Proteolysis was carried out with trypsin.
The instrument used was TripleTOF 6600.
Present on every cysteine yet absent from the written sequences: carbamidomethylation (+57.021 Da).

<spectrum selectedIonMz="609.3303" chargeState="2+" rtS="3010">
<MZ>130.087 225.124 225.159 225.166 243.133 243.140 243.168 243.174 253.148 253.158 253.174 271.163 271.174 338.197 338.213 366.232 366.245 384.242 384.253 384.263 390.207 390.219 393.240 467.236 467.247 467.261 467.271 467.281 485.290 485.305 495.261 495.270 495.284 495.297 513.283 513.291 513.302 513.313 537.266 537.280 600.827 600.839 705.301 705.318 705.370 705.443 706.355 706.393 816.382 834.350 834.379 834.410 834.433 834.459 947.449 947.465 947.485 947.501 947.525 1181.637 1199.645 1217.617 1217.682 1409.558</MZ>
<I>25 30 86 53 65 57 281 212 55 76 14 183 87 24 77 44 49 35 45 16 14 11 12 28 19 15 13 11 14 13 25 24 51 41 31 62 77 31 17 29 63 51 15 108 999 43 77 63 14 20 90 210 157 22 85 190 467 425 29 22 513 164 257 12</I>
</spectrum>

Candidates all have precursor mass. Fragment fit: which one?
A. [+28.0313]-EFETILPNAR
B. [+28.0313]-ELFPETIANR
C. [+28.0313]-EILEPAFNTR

Select C ([+28.0313]-EILEPAFNTR).

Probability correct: 90%
Fragment ions:
a1: 130.087
LE-H2O internal: 225.124
LE internal: 243.133
a2: 243.168
b2-H2O: 253.158
b2: 271.163
b3-H2O: 366.245
b3: 384.253
y3: 390.207
b4-H2O: 495.284
b4: 513.291
y4: 537.280
precursor-NH3++: 600.827
y6: 705.370
y7: 834.410
y8: 947.501